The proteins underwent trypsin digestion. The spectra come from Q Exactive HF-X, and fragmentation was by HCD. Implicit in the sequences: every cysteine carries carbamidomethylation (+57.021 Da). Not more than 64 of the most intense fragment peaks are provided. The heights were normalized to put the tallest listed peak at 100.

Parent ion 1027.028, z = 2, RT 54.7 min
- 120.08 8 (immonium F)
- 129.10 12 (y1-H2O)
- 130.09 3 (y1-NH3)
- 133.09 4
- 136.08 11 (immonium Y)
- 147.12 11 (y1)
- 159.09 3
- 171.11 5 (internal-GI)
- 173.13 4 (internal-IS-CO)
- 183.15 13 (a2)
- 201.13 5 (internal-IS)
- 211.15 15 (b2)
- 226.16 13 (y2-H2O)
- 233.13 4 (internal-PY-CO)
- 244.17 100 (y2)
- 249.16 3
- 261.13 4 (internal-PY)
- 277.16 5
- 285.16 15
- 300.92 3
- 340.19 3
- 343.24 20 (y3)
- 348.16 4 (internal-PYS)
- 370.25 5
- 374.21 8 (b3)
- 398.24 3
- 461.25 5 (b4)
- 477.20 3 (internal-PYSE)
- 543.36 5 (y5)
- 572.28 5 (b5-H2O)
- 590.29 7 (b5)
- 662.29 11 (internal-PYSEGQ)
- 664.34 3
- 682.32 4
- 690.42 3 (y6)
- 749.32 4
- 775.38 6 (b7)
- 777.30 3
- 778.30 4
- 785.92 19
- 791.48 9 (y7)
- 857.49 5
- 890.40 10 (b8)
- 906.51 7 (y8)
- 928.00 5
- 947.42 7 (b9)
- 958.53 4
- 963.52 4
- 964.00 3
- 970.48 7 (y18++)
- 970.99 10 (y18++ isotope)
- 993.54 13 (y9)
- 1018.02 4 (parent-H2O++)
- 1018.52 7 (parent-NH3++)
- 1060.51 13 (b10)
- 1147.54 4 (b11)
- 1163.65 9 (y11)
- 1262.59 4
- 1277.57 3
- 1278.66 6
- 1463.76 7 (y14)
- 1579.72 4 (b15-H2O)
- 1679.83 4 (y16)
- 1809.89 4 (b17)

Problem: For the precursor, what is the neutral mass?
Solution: Evaluating 2 × (m/z − 1.00728) gives 2052.041 Da.

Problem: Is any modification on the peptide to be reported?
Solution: Yes - deamidation on N12.

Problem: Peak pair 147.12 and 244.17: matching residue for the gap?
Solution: The gap equals 97.05 and corresponds to proline (P), which has a residue mass of 97.05.

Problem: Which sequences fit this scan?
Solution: LPYSEGQDGISN(+0.98)TFSIVPK - secure

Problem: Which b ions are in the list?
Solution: b2, b3, b4, b5, b7, b8, b9, b10, b11 and b17.